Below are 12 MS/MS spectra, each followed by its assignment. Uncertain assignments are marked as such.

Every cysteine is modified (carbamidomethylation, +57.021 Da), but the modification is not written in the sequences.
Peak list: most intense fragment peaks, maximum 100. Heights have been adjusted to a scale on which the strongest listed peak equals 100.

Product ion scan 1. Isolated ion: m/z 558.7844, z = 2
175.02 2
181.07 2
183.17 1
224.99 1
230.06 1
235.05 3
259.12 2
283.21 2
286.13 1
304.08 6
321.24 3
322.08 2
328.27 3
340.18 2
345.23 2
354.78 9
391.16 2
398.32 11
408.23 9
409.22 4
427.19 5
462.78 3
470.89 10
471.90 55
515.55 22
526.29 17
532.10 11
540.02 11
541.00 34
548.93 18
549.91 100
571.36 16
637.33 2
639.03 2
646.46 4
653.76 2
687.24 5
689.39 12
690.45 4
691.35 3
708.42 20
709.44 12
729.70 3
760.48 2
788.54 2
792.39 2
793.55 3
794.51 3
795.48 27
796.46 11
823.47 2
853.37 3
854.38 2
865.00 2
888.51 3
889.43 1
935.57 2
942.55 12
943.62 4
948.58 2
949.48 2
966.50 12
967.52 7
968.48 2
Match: SSFSHYSGLK[+4.0251]
Confidence in the match: secure
Modifications: a SILAC label on K10 | Mass error: -0.6 ppm | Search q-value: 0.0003
Marked peaks: p-H2O++ at 549.91 | y8++ at 471.90 | y7+ at 795.48 | y9++ at 515.55 | y6+ at 708.42 | y5+ at 571.36 | b9+ at 966.50 | y8+ at 942.55 | y7++ at 398.32 | y6++ at 354.78 | y4+ at 408.23 | b9+ 13C at 967.52 | b3-H2O+ at 304.08 | b4+ at 409.22 | y8+ 13C at 943.62 | b8+ at 853.37 | y3+ at 321.24 | b4-H2O+ at 391.16 | b8+ 13C at 854.38

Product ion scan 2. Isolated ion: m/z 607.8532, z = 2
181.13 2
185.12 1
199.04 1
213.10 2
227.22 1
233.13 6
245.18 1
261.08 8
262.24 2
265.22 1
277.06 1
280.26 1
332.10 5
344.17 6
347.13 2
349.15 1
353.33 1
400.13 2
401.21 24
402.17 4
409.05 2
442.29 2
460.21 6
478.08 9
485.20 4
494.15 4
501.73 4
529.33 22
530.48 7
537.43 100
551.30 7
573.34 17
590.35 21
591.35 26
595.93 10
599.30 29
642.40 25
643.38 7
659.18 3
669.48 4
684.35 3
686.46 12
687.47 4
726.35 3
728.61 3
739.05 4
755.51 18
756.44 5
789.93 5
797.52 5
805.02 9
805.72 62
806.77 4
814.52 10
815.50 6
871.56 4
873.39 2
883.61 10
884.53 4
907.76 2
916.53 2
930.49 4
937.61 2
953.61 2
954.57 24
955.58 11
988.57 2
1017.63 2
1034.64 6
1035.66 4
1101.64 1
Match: LFAQLLQGYR[+6.0201]
Confidence in the match: secure
Modifications: a heavy SILAC label on R10 | Mass error: +0.3 ppm | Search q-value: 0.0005
Marked peaks: y5+ at 642.40 | y3+ at 401.21 | y8+ at 954.57 | y4+ at 529.33 | y6+ at 755.51 | b5+ at 573.34 | b6+ at 686.46 | y8+ 13C at 955.58 | y7+ at 883.61 | b7+ at 814.52 | y8++ at 478.08 | b2+ at 261.08 | y9++ at 551.30 | y4+ 13C at 530.48 | y5+ 13C at 643.38 | b9+ at 1034.64 | b4+ at 460.21 | a2+ at 233.13 | y2+ at 344.17 | b7+ 13C at 815.50 | y6+ 13C at 756.44 | b3+ at 332.10 | b7-NH3+ at 797.52 | y7+ 13C at 884.53 | y3+ 13C at 402.17 | b6+ 13C at 687.47 | b8+ at 871.56 | b9+ 13C at 1035.66 | b6-NH3+ at 669.48 | y1+ at 181.13

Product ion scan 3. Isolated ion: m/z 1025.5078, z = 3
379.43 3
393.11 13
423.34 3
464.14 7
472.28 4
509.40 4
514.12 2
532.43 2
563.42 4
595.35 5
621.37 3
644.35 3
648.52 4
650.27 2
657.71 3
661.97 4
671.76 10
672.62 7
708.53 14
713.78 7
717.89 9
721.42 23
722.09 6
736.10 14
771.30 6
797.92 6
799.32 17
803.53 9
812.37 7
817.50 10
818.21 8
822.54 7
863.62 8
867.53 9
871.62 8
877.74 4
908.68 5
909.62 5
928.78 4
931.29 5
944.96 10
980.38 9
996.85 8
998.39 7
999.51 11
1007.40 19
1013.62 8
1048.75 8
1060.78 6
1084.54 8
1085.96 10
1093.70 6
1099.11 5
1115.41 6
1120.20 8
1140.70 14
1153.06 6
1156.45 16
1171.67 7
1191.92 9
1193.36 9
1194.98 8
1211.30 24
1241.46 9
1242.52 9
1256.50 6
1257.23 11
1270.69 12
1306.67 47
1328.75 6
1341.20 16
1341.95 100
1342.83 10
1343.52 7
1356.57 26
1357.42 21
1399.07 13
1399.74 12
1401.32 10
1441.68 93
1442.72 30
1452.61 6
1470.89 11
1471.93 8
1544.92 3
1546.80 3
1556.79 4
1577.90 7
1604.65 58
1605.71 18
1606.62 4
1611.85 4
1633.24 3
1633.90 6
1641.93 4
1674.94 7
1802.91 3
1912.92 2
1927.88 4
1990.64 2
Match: IPIIVGDYGPMWVYPTSTFDCVVADPR[+6.0201]
Confidence in the match: secure
Modifications: a heavy SILAC label on R27 | Mass error: -0.3 ppm | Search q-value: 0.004
Marked peaks: b24++ at 1341.95 | b13+ at 1441.68 | b14+ at 1604.65 | b13+ 13C at 1442.72 | y12-NH3+ at 1356.57 | b13++ at 721.42 | y12-NH3+ 13C at 1357.42 | b10-H2O+ at 1007.40 | b14+ 13C at 1605.71 | b11+ at 1156.45 | b7+ at 708.53 | y13++ at 736.10 | y3+ at 393.11 | b25++ at 1399.07 | y14++ at 817.50 | b12++ at 671.76 | y21++ at 1241.46 | y9+ at 1084.54 | y4+ at 464.14 | y7+ at 822.54 | b22++ at 1256.50 | y13-H2O+ at 1452.61 | y5+ at 563.42 | b16+ at 1802.91 | y6-H2O+ at 644.35

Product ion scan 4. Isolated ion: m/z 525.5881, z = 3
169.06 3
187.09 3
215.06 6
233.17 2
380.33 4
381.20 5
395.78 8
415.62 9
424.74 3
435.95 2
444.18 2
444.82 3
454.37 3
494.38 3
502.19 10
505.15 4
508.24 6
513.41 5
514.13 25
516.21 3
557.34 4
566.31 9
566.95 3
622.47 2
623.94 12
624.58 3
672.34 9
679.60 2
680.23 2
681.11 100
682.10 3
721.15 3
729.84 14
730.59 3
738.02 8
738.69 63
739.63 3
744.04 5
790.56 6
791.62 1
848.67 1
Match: VDNDENEHQLSLR[+6.0201]
Confidence in the match: secure
Modifications: a heavy SILAC label on R13 | Mass error: -0.2 ppm | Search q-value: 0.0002
Marked peaks: y11++ at 681.11 | y12++ at 738.69 | y12-NH3++ or y12-H2O++ at 729.84 | y10++ at 623.94 | y8++ at 502.19 | y9++ at 566.31 | b2+ at 215.06 | y3+ at 381.20 | y6++ at 380.33 | y4+ at 494.38 | y7++ at 444.82 | a2+ at 187.09 | b4+ at 444.18

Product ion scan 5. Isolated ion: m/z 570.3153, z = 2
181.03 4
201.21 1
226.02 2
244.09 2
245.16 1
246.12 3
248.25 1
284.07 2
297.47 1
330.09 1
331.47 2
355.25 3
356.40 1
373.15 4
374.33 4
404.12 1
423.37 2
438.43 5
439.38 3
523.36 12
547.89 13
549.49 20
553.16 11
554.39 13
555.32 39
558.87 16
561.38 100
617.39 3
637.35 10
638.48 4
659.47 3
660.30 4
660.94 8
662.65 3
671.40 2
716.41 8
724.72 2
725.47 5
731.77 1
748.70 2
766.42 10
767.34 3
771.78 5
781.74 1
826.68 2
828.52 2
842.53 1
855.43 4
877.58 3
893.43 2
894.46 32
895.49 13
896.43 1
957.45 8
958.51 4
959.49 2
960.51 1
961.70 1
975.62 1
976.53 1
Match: LK[+4.0251]QENPNMR[+6.0201]
Confidence in the match: secure
Modifications: a SILAC label on K2 and a heavy SILAC label on R9 | Mass error: -0.1 ppm | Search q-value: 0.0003
Marked peaks: p-H2O++ at 561.38 | y7+ at 894.46 | y7+ 13C at 895.49 | y4+ at 523.36 | y6+ at 766.42 | y5+ at 637.35 | y1+ at 181.03 | b3+ at 374.33 | y5+ 13C at 638.48 | b2+ at 246.12 | y6+ 13C at 767.34 | b5+ at 617.39 | b8+ at 959.49 | b7+ at 828.52 | b8+ 13C at 960.51

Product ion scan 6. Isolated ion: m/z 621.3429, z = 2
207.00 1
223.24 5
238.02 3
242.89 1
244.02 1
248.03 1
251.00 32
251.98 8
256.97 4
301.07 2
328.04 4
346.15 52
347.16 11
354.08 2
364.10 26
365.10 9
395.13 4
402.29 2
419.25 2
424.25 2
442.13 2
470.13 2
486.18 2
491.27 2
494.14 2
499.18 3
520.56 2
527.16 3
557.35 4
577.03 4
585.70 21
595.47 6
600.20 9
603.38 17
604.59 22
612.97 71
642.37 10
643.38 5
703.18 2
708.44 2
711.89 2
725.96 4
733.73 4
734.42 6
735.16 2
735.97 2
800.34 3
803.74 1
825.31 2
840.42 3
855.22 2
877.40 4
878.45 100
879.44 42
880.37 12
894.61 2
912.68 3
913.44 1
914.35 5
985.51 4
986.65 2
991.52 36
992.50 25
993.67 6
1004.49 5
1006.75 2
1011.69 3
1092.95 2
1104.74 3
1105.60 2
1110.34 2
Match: HLIPAANTGESK[+4.0251]
Confidence in the match: secure
Modifications: a SILAC label on K12 | Mass error: -0.1 ppm | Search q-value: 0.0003
Marked peaks: y9+ at 878.45 | b3-H2O+ at 346.15 | y9+ 13C at 879.44 | y10+ at 991.52 | b2+ at 251.00 | b3+ at 364.10 | y10+ 13C at 992.50 | b6+ at 603.38 | b3+ 13C at 365.10 | a2+ at 223.24 | b10+ at 1004.49 | b8-H2O+ at 800.34 | y11+ at 1104.74 | y2+ at 238.02 | y11+ 13C at 1105.60 | y4+ at 424.25

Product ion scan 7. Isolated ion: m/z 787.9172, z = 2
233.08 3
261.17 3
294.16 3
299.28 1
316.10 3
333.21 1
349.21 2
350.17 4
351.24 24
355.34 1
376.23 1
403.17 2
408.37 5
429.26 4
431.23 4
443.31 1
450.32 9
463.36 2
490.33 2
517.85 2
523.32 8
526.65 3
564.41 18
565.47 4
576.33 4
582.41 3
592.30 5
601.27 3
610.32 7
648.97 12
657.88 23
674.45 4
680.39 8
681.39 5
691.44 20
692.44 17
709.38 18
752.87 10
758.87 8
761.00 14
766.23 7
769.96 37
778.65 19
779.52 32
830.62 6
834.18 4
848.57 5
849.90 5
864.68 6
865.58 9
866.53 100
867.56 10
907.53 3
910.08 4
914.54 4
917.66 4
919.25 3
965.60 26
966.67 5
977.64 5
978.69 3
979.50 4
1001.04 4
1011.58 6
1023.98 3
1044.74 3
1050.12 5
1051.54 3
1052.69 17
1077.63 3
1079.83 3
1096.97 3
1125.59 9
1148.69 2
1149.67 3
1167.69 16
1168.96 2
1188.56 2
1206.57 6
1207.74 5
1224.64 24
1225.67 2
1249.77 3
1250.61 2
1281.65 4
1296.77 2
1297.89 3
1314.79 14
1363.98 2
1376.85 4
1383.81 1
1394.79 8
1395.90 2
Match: FLFDSVSSQNVGLR[+6.0201]
Confidence in the match: secure
Modifications: a heavy SILAC label on R14 | Mass error: +0.2 ppm | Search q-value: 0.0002
Marked peaks: y8+ at 866.53 | y7+ at 779.52 | y9+ at 965.60 | y3+ at 351.24 | b11+ at 1224.64 | y12++ at 657.88 | b6-H2O+ at 691.44 | y5+ at 564.41 | b6+ at 709.38 | y10+ at 1052.69 | y6+ at 692.44 | y11+ at 1167.69 | y12+ at 1314.79 | y12-H2O++ at 648.97 | y8+ 13C at 867.56 | b10+ at 1125.59 | b8-H2O+ at 865.58 | y4+ at 450.32 | b4+ at 523.32 | b13+ at 1394.79 | b5+ at 610.32 | b11-H2O+ at 1206.57 | b9+ at 1011.58 | y8-H2O+ at 848.57 | b5-H2O+ at 592.30 | y9+ 13C at 966.67 | b3+ at 408.37 | b12+ at 1281.65 | y6-H2O+ at 674.45 | y5+ 13C at 565.47 | a5+ at 582.41 | y2+ at 294.16 | b2+ at 261.17 | y11-H2O+ at 1149.67 | b11+ 13C at 1225.67 | b13+ 13C at 1395.90

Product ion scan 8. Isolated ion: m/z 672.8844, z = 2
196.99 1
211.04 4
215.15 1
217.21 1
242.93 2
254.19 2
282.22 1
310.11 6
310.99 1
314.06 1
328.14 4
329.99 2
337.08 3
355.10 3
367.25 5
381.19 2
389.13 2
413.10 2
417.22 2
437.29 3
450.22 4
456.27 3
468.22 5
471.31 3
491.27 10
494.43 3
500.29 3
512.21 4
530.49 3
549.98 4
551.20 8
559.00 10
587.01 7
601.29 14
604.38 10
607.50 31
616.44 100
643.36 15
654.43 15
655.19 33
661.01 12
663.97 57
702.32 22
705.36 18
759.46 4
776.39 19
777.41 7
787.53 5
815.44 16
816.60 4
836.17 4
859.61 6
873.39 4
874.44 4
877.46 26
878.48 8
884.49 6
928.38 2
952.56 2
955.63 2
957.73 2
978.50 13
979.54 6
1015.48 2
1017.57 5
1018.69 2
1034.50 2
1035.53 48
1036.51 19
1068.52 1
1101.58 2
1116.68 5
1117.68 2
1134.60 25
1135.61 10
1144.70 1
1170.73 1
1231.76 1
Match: LPVGTTATLYFR[+6.0201]
Confidence in the match: secure
Modifications: a heavy SILAC label on R12 | Mass error: -0.2 ppm | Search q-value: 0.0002
Marked peaks: y11++ at 616.44 | p-H2O++ at 663.97 | y9+ at 1035.53 | y11-H2O++ at 607.50 | y7+ at 877.46 | y10+ at 1134.60 | y9+ 13C at 1036.51 | y6+ at 776.39 | y5+ at 705.36 | y8+ at 978.50 | y3+ at 491.27 | y10-H2O++ at 559.00 | y4+ at 604.38 | y10+ 13C at 1135.61 | y7+ 13C at 878.48 | b6-H2O+ at 551.20 | y6+ 13C at 777.41 | y8+ 13C at 979.54 | b4+ at 367.25 | y10-H2O+ at 1116.68 | b5+ at 468.22 | y6-NH3+ at 759.46 | b5-H2O+ at 450.22 | b2+ at 211.04 | y2+ at 328.14 | y10-H2O+ 13C at 1117.68 | a3+ at 282.22

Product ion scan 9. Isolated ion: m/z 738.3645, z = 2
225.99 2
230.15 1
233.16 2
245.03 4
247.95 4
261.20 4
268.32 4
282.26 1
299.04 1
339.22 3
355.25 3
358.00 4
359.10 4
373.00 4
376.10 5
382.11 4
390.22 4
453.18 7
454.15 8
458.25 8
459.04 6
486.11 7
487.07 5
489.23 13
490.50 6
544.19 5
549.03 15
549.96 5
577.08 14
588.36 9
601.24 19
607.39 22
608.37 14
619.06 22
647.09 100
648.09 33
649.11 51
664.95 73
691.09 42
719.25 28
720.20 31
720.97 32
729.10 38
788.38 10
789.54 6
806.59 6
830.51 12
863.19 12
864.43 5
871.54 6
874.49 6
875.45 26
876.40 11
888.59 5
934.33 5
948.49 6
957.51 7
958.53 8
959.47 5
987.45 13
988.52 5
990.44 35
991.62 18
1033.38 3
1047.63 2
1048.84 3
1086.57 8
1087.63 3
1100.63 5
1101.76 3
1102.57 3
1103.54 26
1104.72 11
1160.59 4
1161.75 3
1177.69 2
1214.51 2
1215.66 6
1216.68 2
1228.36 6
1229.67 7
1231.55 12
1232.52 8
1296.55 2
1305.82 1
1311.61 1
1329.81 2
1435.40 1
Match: FPQLDSTSFANSR[+6.0201]
Confidence in the match: secure
Modifications: a heavy SILAC label on R13 | Mass error: -0.2 ppm | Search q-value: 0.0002
Marked peaks: y12++ at 664.95 | p-H2O++ at 729.10 | y9+ at 990.44 | y8+ at 875.45 | y10+ at 1103.54 | y11-H2O++ at 607.39 | b5+ at 601.24 | y9+ 13C at 991.62 | y11+ at 1231.55 | b8+ at 876.40 | y10+ 13C at 1104.72 | y7+ at 788.38 | y11+ 13C at 1232.52 | y10-NH3+ at 1086.57 | a4+ at 458.25 | y4+ at 453.18 | y7+ 13C at 789.54 | y3+ at 382.11 | b2+ at 245.03 | b3-H2O+ at 355.25 | y10-NH3+ 13C at 1087.63 | y11-NH3+ at 1214.51 | y12-NH3+ at 1311.61

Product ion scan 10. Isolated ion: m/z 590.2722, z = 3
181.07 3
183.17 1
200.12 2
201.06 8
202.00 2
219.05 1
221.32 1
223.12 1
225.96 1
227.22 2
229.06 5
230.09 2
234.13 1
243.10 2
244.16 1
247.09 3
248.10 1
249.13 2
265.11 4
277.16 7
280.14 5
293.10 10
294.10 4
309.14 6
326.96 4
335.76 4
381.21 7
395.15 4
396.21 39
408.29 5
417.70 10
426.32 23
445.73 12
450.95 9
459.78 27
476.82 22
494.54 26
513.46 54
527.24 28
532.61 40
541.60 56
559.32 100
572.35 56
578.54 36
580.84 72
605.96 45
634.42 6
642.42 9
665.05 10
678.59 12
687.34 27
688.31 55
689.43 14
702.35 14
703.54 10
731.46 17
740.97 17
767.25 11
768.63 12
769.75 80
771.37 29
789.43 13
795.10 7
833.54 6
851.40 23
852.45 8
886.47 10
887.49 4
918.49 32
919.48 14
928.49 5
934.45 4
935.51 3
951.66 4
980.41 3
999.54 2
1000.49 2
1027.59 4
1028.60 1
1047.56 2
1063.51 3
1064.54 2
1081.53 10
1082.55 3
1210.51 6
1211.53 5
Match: FAQHGTFEYEYSQR[+6.0201]
Confidence in the match: secure
Modifications: a heavy SILAC label on R14 | Mass error: -0.0 ppm | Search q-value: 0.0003
Marked peaks: y4+ at 559.32 | b9++ or y13+++ at 541.60 | y5+ at 688.31 | b10++ at 605.96 | y3+ at 396.21 | b8+ at 918.49 | b7-H2O+ at 771.37 | b11++ at 687.34 | b8++ at 459.78 | y6+ at 851.40 | y6++ at 426.32 | y5+ 13C at 689.43 | b8+ 13C at 919.48 | b7+ at 789.43 | b11-H2O++ at 678.59 | b9+ at 1081.53 | b6+ at 642.42 | b8-H2O++ at 450.95 | b2-H2O+ at 201.06 | y6+ 13C at 852.45 | b13++ at 795.10 | y10-H2O++ at 634.42 | y2+ at 309.14 | b10+ at 1210.51 | y4++ at 280.14 | b7++ at 395.15 | b9-H2O+ at 1063.51 | y7+ at 980.41 | y1+ at 181.07 | b9+ 13C at 1082.55 | b9-H2O+ 13C at 1064.54

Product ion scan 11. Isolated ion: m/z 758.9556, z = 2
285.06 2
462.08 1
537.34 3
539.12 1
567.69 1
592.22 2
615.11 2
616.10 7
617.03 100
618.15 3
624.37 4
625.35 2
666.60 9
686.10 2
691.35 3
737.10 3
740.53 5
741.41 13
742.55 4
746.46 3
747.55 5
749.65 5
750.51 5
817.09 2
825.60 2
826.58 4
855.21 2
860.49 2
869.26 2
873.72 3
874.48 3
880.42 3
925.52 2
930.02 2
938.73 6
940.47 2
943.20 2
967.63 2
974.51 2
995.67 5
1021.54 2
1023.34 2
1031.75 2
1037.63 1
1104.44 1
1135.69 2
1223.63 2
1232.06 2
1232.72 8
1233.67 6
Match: GQVPPLVTTNFLVK[+4.0251]
Confidence in the match: favoured
Marked peaks: y11++ at 617.03 | y12++ at 666.60 | y11+ at 1232.72 | y11+ 13C at 1233.67 | y7+ at 826.58 | y5+ at 624.37 | b7+ at 691.35 | y8+ at 925.52 | y10+ at 1135.69

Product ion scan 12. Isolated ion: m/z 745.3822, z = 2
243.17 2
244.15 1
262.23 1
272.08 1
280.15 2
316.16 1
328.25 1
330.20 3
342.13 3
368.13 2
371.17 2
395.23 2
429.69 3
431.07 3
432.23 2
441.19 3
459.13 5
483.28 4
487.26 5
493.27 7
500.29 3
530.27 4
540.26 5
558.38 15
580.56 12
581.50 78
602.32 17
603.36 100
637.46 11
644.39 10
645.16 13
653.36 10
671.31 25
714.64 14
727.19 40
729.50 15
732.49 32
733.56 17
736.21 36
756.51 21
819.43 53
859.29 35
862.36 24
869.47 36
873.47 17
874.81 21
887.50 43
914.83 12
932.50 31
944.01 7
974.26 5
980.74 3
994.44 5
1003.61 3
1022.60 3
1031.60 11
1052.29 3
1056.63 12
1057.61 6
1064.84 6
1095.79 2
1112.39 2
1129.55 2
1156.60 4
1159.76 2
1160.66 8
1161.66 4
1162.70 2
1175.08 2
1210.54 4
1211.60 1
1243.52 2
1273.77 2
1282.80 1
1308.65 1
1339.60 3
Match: SEIEVISEPPEEK[+4.0251]
Confidence in the match: secure
Modifications: a SILAC label on K13 | Mass error: +0.1 ppm | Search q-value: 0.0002
Marked peaks: y5+ at 603.36 | y7+ at 819.43 | b8+ at 887.50 | b8-H2O+ at 869.47 | p-H2O++ at 736.21 | y6+ at 732.49 | y8+ at 932.50 | b6+ at 671.31 | y6+ 13C at 733.56 | b5+ at 558.38 | y9+ at 1031.60 | y11++ at 637.46 | b6-H2O+ at 653.36 | y10+ at 1160.66 | b4+ at 459.13 | b5-H2O+ at 540.26 | y10+ 13C at 1161.66 | a5+ at 530.27 | b11+ at 1210.54 | b3+ at 330.20 | b4-H2O+ at 441.19 | b12+ at 1339.60 | y11+ at 1273.77 | b11+ 13C at 1211.60

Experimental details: The sample analysed here came from Homo sapiens. Affinity purification of GFP-tagged H/ACA RNP proteins (NAF1, NHP2, GAR1) from inducible HEK293 cells with SILAC labelling against control cells without the tagged protein. The aim is to map the interactome and the assembly intermediates of box H/ACA RNPs. The protease here was trypsin. Measurements were performed with LTQ Orbitrap Elite as the instrument. MS2 resolution: low (0.5 m/z tolerance).